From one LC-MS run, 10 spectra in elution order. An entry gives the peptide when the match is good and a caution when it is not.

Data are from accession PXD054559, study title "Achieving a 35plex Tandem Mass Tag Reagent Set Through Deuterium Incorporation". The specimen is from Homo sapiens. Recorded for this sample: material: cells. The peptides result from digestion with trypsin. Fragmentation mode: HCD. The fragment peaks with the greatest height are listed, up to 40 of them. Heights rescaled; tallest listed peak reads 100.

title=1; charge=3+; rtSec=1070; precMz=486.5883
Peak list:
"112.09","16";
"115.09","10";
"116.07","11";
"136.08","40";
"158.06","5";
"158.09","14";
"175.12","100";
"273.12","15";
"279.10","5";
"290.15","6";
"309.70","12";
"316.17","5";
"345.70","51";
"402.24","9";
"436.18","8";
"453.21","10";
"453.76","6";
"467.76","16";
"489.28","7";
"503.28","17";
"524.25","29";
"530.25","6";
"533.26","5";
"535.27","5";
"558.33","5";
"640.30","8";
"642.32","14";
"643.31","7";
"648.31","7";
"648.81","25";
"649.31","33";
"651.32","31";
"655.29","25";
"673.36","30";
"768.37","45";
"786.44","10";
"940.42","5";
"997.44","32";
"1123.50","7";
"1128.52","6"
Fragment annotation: y1 175.12; y2 290.15; y3 453.21; y4 524.25; y5 655.29; y6 768.37; y8 940.42; y9 997.44; b4^2 345.70; b5^2 402.24; b6^2 467.76; b7^2 503.28; b9^2 642.32; y1-NH3 158.09; y2-NH3 273.12; y3-NH3 436.18; b3-NH3 558.33; b4-NH3 673.36; b5-NH3 786.44; int YD 279.10; int LMA 316.17; immonium R-NH3 112.09; immonium Y 136.08
Peptide candidates:
  [+304.2071]-RGGDLMAYDR - 99%
Modifications: a TMTpro tag on the N-terminus
Intensity explained: 73%

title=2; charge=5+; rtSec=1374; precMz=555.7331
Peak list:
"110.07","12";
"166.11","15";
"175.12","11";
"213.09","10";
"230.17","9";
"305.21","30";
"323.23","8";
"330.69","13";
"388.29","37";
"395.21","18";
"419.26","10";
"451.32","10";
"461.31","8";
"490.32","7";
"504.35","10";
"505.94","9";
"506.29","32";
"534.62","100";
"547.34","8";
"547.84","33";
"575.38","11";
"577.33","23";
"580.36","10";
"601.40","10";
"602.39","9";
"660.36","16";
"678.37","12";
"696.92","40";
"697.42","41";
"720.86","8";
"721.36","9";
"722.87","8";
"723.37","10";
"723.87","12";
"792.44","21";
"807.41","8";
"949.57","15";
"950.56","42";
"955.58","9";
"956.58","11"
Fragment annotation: y1 451.32; y2 580.36; y4 792.44; y7^2 696.92; b1 419.26; b2 506.29; b3 577.33; b4 678.37; b5 807.41; b4-H2O 660.36; int AAK[+304.2071] 575.38; int AK[+304.2071]P 601.40; intact tag 305.21; y7^2 13C 697.42
Peptide candidates:
  [+304.2071]-NSATEAAK[+304.2071]PAK[+304.2071]PDEK[+304.2071] via the M+1 peak - 99%
Modifications: a TMTpro tag on the N-terminus, a TMTpro tag on K8, a TMTpro tag on K11 and a TMTpro tag on K15
Intensity explained: 38%

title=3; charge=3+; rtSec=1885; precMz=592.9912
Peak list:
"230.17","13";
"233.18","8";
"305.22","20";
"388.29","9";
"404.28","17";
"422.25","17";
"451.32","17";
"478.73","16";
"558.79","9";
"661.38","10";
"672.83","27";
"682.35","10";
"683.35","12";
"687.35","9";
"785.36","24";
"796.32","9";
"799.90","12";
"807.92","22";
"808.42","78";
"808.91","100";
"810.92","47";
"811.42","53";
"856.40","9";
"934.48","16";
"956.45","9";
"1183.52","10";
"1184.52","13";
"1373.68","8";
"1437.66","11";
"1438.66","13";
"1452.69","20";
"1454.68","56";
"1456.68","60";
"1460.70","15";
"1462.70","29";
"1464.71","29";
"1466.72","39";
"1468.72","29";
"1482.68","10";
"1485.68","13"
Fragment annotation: no assignments
Peptide candidates: unidentified

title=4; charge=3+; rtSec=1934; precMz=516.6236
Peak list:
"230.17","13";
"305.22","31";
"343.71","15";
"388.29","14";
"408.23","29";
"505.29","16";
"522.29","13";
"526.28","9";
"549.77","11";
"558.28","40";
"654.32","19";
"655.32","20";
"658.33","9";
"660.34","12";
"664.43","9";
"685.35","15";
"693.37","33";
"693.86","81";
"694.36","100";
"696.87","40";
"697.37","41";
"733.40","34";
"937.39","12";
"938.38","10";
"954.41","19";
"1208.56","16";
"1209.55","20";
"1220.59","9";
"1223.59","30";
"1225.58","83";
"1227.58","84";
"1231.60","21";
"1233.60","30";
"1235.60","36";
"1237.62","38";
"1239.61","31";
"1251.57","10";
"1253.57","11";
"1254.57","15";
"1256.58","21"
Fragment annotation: no assignments
Peptide candidates: not identified

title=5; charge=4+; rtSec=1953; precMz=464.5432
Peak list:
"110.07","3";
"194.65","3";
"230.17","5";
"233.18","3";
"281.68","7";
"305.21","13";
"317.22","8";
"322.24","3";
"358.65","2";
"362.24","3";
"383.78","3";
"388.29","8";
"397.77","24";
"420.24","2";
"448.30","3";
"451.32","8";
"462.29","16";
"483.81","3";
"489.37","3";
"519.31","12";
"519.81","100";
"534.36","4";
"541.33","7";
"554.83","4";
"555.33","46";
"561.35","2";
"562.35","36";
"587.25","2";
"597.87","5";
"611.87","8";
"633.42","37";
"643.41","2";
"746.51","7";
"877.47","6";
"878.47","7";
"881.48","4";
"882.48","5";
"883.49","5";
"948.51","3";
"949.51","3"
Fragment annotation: y1 451.32; y2 534.36; y3 633.42; y3^2 317.22; y4 746.51; b1 362.24; b2^2 397.77; b3^2 462.29; b4^2 519.81; b5^2 555.33; b6^2 611.87; int K[+304.2071]E 562.35; intact tag 305.21
Peptide candidates:
  [+304.2071]-GK[+304.2071]EDALVT[-18.0106]K[+304.2071] - 90%
Modifications: a TMTpro tag on the N-terminus, a TMTpro tag on K2, dehydration on T8 and a TMTpro tag on K9
Intensity explained: 72%

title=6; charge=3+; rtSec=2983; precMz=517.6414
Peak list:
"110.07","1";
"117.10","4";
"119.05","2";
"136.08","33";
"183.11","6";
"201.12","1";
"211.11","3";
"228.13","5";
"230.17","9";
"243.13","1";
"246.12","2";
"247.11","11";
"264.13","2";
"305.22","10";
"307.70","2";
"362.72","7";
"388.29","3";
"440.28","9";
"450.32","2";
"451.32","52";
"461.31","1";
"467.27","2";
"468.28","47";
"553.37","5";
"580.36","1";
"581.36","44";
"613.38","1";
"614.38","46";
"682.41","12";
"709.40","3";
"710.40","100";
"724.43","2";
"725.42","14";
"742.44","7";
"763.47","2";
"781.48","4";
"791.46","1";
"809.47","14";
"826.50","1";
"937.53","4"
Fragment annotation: y1 451.32; y2 614.38; y2^2 307.70; y3 742.44; b1 468.28; b2 581.36; b3 710.40; b4 809.47; b5 937.53; y3-H2O 724.43; y3-NH3 725.42; b4-H2O 791.46; a1 440.28; a2 553.37; a3 682.41; a4 781.48; int VQ 228.13; int LE 243.13; immonium Y 136.08; intact tag 305.22
Peptide candidates:
  [+304.2071]-YLEVQYK[+304.2071] - 85%
  other - 15%
Modifications: a TMTpro tag on the N-terminus and a TMTpro tag on K7
Intensity explained: 87%

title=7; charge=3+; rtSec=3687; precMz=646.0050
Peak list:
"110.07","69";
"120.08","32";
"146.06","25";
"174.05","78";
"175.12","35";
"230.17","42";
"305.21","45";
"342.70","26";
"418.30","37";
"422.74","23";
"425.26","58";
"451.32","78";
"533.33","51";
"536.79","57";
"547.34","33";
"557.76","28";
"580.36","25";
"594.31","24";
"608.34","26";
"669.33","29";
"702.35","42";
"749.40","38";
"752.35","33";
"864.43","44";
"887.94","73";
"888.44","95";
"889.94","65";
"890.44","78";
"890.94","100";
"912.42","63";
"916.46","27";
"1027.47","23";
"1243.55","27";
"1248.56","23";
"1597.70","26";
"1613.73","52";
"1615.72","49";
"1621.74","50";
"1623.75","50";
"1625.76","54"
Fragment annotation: y1 451.32; y2 580.36; y6^2 536.79; y7^2 594.31; y9^2 702.35; b1 418.30; b2 533.33; b4 749.40; b5 864.43; b8 1243.55; intact tag 305.21
Peptide candidates:
  [+304.2071]-LDTDDLDEIEK[+304.2071], carrying a sodium ion in place of a proton (+21.982 Da) at an undetermined site - 90%

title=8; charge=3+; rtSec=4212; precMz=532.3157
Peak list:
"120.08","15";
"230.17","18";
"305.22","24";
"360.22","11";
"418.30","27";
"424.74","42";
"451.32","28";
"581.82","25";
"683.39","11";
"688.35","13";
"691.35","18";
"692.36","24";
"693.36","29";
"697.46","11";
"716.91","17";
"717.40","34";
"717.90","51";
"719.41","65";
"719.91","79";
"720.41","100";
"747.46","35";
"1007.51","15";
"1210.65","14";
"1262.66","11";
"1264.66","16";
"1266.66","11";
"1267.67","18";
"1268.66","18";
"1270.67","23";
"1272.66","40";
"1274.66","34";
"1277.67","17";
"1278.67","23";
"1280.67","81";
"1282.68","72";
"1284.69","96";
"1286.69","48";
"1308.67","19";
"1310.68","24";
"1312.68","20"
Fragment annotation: y1 451.32; y3 697.46; y4^2 424.74; b1 418.30; b4 747.46; immonium F 120.08; intact tag 305.22
Peptide candidates:
  [+304.2071]-LITDEFVK[+304.2071] with a sodium ion in place of a proton (+21.982 Da); the site is not settled - 40%
  other - 60%

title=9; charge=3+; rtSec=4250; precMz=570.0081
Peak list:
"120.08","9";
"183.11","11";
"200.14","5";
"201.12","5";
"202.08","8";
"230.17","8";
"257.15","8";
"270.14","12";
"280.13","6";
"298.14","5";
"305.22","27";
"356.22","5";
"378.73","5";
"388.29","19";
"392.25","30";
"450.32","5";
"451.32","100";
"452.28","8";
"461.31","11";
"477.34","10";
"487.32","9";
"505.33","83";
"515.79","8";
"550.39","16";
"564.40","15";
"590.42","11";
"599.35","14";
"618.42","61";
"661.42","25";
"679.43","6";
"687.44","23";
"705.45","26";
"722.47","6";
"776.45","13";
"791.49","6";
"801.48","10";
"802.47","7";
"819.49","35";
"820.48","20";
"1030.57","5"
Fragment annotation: y1 451.32; y2 550.39; y3 679.43; y4 776.45; b1 392.25; b2 505.33; b3 618.42; b4 705.45; b5 819.49; y3-H2O 661.42; b2-H2O 487.32; b4-H2O 687.44; b5-H2O 801.48; b5-NH3 802.47; a2 477.34; a3 590.42; a5 791.49; int LS-H2O 183.11; int LS 201.12; int SN 202.08; intact tag 305.22
Peptide candidates:
  [+304.2071]-SLLSNLD[-18.0106]EVK[+304.2071] - 65%
  [+304.2071]-SLLSNLDE[-18.0106]VK[+304.2071] - 20%
Positional isomers that this scan does not fully resolve.

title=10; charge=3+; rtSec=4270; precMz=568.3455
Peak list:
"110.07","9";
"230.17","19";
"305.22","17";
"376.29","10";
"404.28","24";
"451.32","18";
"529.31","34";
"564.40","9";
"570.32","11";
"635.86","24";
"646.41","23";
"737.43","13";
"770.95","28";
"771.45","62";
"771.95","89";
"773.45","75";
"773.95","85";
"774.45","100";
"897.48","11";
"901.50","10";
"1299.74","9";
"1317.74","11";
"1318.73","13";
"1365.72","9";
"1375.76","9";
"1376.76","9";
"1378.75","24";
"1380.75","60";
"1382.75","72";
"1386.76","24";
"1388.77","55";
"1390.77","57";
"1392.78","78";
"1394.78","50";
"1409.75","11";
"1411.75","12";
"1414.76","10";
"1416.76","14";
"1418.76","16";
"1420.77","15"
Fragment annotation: y1 451.32; y2 564.40; y6^2 529.31; y8 1299.74; b1 404.28; b3 646.41; a1 376.29; intact tag 305.22
Peptide candidates:
  [+304.2071]-VLELQTELK[+304.2071] and a sodium ion in place of a proton (+21.982 Da), position not fixed by the fragments - 35%
  other - 65%